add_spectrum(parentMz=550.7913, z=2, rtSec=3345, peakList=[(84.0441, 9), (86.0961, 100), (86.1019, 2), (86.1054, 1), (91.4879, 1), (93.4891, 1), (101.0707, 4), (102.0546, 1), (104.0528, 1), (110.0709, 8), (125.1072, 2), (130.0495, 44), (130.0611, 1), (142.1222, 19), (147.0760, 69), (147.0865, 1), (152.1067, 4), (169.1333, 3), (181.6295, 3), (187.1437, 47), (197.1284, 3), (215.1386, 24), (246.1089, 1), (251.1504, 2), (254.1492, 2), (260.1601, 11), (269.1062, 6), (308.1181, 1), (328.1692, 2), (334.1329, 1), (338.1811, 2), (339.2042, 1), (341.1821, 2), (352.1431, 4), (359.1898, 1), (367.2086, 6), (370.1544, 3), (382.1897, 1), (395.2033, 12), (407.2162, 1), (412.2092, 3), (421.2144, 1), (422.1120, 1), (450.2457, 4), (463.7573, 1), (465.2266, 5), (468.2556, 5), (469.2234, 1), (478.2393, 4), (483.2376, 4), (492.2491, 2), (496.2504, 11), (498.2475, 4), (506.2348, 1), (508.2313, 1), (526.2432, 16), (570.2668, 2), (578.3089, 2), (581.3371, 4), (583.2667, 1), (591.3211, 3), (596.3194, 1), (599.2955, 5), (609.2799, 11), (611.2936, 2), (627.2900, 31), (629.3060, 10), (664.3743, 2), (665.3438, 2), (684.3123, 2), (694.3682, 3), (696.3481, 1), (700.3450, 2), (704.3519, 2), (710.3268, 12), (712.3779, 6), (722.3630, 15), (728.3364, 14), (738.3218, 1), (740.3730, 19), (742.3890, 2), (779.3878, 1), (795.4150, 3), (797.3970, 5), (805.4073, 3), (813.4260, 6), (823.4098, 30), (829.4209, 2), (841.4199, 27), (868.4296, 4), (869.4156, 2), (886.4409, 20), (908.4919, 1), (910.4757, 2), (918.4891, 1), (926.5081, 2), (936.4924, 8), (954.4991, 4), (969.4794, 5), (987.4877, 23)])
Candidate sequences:
1) ITGSLHMTIQ - 99%
Molecular formula: C47H81N13O15S
Monoisotopic mass: 1099.5696 Da
Explained intensity: 72%
Bond coverage: 9 of 9
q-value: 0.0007
Peptide ends: one end was not made by the enzyme
Stretches of unproven order: none
Identified fragments: 147.0760 = y1, 260.1601 = y2, 492.2491 = y4, 629.3060 = y5, 742.3890 = y6, 829.4209 = y7, 886.4409 = y8, 987.4877 = y9, 215.1386 = b2, 359.1898 = b4, 740.3730 = b7, 841.4199 = b8, 421.2144 = b8^2+, 954.4991 = b9, 130.0495 = y1-NH3, 611.2936 = y5-H2O, 868.4296 = y8-H2O, 869.4156 = y8-NH3, 969.4794 = y9-H2O, 197.1284 = b2-H2O, 254.1492 = b3-H2O, 341.1821 = b4-H2O, 591.3211 = b6-H2O, 722.3630 = b7-H2O, 823.4098 = b8-H2O, 412.2092 = b8-H2O^2+, 936.4924 = b9-H2O, 187.1437 = a2, 712.3779 = a7, 813.4260 = a8, 926.5081 = a9, 246.1089 = int. TGS, 251.1504 = int. LH, 269.1062 = int. HM, 338.1811 = int. SLH, 352.1431 = int. HMT-H2O, 370.1544 = int. HMT, 382.1897 = int. LHM, 395.2033 = int. GSLH, 469.2234 = int. SLHM, 483.2376 = int. LHMT, 84.0441 = imm Q-NH3, 86.0961 = imm L/I, 101.0707 = imm Q, 104.0528 = imm M, 110.0709 = imm H

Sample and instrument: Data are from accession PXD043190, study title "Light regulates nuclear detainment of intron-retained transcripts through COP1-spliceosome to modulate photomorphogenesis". This sample is of Arabidopsis thaliana origin. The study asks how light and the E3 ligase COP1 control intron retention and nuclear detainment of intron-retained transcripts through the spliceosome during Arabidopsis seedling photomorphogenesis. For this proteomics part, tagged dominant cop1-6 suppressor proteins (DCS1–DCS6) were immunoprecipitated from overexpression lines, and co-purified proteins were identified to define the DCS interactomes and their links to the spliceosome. The sample: genotype: DCS2 overexpression (YFP tag); treatment: immunoprecipitation bait DCS2 (YFP tag). The digest was prepared with trypsin. Fragmentation was carried out by HCD, with Orbitrap Fusion as the instrument.